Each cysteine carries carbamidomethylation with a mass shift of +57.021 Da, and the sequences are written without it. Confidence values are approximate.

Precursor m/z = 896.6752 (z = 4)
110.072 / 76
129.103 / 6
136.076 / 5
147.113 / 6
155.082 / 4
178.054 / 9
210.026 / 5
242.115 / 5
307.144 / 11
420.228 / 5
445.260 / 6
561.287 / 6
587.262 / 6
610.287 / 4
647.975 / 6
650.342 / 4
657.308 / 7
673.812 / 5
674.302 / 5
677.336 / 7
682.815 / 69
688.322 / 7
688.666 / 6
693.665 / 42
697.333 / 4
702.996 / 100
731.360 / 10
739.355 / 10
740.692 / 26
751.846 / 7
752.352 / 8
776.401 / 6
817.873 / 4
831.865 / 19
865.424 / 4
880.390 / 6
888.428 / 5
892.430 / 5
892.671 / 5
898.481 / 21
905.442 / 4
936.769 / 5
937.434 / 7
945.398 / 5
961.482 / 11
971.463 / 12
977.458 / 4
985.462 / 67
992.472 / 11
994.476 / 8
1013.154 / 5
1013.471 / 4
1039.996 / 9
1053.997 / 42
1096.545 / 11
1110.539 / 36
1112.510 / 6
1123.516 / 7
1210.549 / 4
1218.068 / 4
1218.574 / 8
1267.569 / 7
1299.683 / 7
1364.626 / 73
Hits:
  RESEKENYLSEHCPPLHIPGSMSEVQELCK | very strong
Precursor mass error: +4.9 ppm | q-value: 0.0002 | Neutral mass: 3582.672 Da | Residues the ladder does not order: R1-L9, S10-H12, P15-L16, Q26-E27
Peak assignments:
y1+ 147.113
y2+ 307.144
y3+ 420.228
y5+ 677.336
y6+ 776.401
y7+ 905.442
y8+ 992.472
y9+ 1123.516
y10+ 1210.549
y11+ 1267.569
y12+ 1364.626
y12++ 682.815
y13++ 739.355
y17++ 961.482
y21++ 1218.068
b12++ 751.846
b13++ 831.865
b14++ 880.390
b14+++ 587.262
b16++ 985.462
b16+++ 657.308
b17++ 1053.997
b17+++ 702.996
b18++ 1110.539
b18+++ 740.692
b24+++ 936.769
y1-H2O+ 129.103
y12-H2O++ 673.812
b10-H2O+ 1218.574
b10-NH3++ 610.287
internal PG 155.082
internal PGS 242.115
internal PPLH 445.260
imm. H 110.072
imm. Y 136.076
b12++ isotope 752.352

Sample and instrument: Source species: Mus musculus. Proteins were proteolysed with trypsin. Recorded with HCD fragmentation (instrument: Orbitrap Exploris 480).